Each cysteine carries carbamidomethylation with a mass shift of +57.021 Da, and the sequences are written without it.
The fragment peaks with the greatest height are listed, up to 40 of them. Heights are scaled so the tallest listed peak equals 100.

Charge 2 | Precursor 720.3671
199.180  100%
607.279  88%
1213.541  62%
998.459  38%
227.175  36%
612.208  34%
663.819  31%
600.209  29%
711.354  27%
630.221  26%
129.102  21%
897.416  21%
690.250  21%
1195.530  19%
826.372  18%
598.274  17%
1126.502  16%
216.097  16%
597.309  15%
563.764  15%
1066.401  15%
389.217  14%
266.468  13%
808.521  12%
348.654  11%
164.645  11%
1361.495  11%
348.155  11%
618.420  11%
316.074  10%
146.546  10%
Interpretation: LLSGATANDHAGNAK
Match confidence: 0.99
Chemical formula: C59H98N20O22
Monoisotopic mass: 1438.7165 Da
Error: +2.2 ppm
Share of listed intensity explained: 72%
Bonds covered: 8 of 14
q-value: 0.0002
Measured neutral mass: 1438.720 Da
Order not shown by the fragments: G4-A5, N8-D9, H10-A11, G12-K15
Peak annotations:
- y1-H2O, 129.10
- a2, 199.18
- int. SGA, 216.10
- b2, 227.18
- y7-NH3 2+, 348.16
- y4, 389.22
- y12 2+, 563.76
- y6, 597.31
- y13-H2O 2+, 598.27
- y13 2+, 607.28
- y14 2+, 663.82
- precursor-H2O 2+, 711.35
- y8, 826.37
- y9, 897.42
- y10, 998.46
- y12, 1126.50
- y13-H2O, 1195.53
- y13, 1213.54

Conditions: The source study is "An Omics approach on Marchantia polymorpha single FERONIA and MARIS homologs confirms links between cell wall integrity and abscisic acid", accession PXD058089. Sample from Marchantia polymorpha. The sample: run type: fraction series; material: thallus with rhizoids; pooled conditions: Tak-1, Tak-2, Mpfer-1, Mpmri-1; extract: strong cation exchange fractionation; fraction: SCX fraction 8. Protease for the digest: trypsin. Fragmentation was carried out by HCD, with Q Exactive Plus as the instrument.